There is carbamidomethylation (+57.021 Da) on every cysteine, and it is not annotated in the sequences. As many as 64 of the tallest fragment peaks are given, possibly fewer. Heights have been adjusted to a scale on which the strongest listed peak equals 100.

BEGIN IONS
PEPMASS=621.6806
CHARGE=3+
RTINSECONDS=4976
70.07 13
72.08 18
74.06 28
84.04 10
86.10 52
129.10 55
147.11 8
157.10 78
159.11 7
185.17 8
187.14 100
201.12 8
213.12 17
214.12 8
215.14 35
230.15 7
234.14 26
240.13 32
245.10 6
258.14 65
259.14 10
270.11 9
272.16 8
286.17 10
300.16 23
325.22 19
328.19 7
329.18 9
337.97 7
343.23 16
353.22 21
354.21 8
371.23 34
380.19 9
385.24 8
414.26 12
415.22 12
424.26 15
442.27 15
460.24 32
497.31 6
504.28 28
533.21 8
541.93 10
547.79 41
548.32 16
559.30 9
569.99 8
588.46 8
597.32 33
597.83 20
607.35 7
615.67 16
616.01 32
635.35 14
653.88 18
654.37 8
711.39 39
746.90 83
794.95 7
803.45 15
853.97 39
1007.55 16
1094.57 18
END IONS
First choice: GVTIADIVSPTLHVPESK
Estimated probability: 99%
Modified residues: none | Calculated mass: 1862.0149 Da | Intensity explained: 81% | Neutral mass: 1862.020 Da
What each peak is: 70.07 -> immonium P | 72.08 -> immonium V | 74.06 -> y1++ | 84.04 -> immonium E-H2O | 86.10 -> immonium L/I | 129.10 -> a2 | 157.10 -> b2 | 187.14 -> internal TI-CO | 215.14 -> internal TI | 230.15 -> a3 | 234.14 -> y2 | 240.13 -> b3-H2O | 258.14 -> b3 | 286.17 -> internal TIA | 300.16 -> internal IAD | 343.23 -> a4 | 353.22 -> b4-H2O | 371.23 -> b4 | 415.22 -> internal DIVS | 424.26 -> b5-H2O | 442.27 -> b5 | 460.24 -> y4 | 504.28 -> y9++ | 547.79 -> y10++ | 548.32 -> internal PTLHV | 559.30 -> y5 | 597.32 -> y11++ | 615.67 -> parent-H2O+++ | 616.01 -> parent-NH3+++ | 653.88 -> y12++ | 711.39 -> y13++ | 746.90 -> y14++ | 803.45 -> y15++ | 853.97 -> y16++ | 1007.55 -> y9 | 1094.57 -> y10

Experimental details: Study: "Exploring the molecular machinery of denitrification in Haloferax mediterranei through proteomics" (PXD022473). The sample under study is from Haloferax mediterranei ATCC 33500. Conditions of this sample: strain: R-4 (ATCC 33500); material: membrane fraction (detergent micelles); genotype: wild type; treatment: anaerobic with 50 mM nitrate (denitrifying); time: 6 days anaerobic incubation; medium: 20% salt water with 0.5% yeast extract; extract: Triton X-100 solubilised membrane proteins; method: reversed-phase peptide LC, positive ESI QTOF, Auto MS/MS. Proteins were proteolysed with trypsin. The experiment used CID for fragmentation.